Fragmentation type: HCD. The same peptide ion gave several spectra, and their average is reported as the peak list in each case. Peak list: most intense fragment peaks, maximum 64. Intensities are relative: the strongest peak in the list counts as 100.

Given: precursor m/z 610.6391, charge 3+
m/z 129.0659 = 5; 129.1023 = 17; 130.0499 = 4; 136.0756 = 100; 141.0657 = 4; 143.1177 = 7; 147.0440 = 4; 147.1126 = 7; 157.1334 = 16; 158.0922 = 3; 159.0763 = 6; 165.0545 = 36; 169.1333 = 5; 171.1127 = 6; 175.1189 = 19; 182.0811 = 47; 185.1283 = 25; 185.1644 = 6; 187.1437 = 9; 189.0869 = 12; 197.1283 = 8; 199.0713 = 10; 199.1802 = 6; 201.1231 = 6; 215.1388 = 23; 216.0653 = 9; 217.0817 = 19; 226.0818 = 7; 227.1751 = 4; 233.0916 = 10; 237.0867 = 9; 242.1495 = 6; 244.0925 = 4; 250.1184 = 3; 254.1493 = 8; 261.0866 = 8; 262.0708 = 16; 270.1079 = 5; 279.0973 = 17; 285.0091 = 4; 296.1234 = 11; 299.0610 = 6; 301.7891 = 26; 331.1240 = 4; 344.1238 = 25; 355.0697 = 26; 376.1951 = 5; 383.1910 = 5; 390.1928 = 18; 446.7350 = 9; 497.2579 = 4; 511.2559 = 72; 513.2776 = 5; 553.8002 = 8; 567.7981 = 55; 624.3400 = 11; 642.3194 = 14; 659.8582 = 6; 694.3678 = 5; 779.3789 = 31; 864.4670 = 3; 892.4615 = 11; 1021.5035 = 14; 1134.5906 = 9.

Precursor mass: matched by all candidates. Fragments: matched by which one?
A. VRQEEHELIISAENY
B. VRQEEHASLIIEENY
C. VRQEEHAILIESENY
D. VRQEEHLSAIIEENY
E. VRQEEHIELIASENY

E. How many b and y ions match? 11 for A, 6 for B, 7 for C, 8 for D and 14 for E.

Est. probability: 0.99
Ions assigned: 136.08 Imm-Y, 511.26 b8++, 567.80 b9++, 182.08 y1, 779.38 b6, 185.13 internal-IA, 217.08 internal-SE, 390.19 b6++, 279.10 y2-NH3, 157.13 internal-IA-CO, 1021.50 b8, 642.32 b5, 189.09 internal-SE-CO, 892.46 b7, 624.34 b10++, 296.12 y2, 199.07 internal-SE-H2O, 1134.59 b9, 446.74 b7++, 226.08 internal-EN-H2O, 159.08 internal-AS, 199.18 internal-LI-CO, 659.86 b11++, 513.28 b4, 694.37 b12-H2O++, 244.09 internal-EN, 227.18 internal-LI, 141.07 internal-AS-H2O, 331.12 internal-SEN, 864.47 a7